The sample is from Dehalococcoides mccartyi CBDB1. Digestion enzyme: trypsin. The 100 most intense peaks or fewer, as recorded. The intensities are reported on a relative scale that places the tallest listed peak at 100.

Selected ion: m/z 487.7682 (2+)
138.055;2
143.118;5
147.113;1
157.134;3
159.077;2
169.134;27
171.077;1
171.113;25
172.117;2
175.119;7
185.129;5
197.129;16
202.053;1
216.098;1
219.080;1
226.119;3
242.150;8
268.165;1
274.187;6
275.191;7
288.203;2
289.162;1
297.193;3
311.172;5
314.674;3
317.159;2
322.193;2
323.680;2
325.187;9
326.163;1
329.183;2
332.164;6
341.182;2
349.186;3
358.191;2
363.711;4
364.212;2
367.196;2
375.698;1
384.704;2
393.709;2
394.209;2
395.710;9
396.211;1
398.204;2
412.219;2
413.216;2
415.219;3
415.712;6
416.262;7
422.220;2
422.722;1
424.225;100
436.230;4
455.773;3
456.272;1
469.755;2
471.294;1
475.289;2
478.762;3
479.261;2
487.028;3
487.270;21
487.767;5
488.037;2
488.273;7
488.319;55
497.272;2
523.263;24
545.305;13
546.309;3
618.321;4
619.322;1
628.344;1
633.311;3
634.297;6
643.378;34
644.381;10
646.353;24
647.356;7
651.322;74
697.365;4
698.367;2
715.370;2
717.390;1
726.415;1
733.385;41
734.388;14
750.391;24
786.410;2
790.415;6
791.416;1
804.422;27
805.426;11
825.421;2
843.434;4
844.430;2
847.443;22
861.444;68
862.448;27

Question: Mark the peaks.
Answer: y_1 = 175.119 | y_2 = 288.203 | y_3 = 416.262 | y_4 = 545.305 | y_5 = 646.353 | y_5++ = 323.680 | y_6 = 733.385 | y_6++ = 367.196 | y_7 = 804.422 | y_8 = 861.444 | b_2 = 171.113 | b_3 = 242.150 | b_4 = 329.183 | y_5-H2O = 628.344 | y_5-H2O++ = 314.674 | y_6-H2O = 715.370 | y_6-H2O++ = 358.191 | y_7-H2O = 786.410 | y_7-H2O++ = 393.709 | y_8-H2O = 843.434 | y_8-H2O++ = 422.220 | b_4-H2O = 311.172 | b_5-H2O = 412.219 | a_2 = 143.118 | prec-H2O++ = 478.762 | prec++ = 487.767 | int GAS = 216.098 | b_2 iso1 = 172.117 | y_7-H2O++ iso1 = 394.209 | y_8-H2O++ iso1 = 422.722 | prec-H2O++ iso1 = 479.261 | y_4 iso1 = 546.309 | y_5 iso1 = 647.356 | y_6 iso1 = 734.388 | y_7 iso1 = 805.426 | y_8-H2O iso1 = 844.430 | y_8 iso1 = 862.448

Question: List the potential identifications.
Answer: LGASTEQLR
Chance of being right: 99%
Probable co-eluting peptide: GAPVQSFNR [z=2] - b_3 = 226.119 | y_2 = 289.162 | b_4 = 325.187 | y_3 = 436.230 | y_4 = 523.263 | y_5 = 651.322 | y_6 = 750.391 | y_7 = 847.443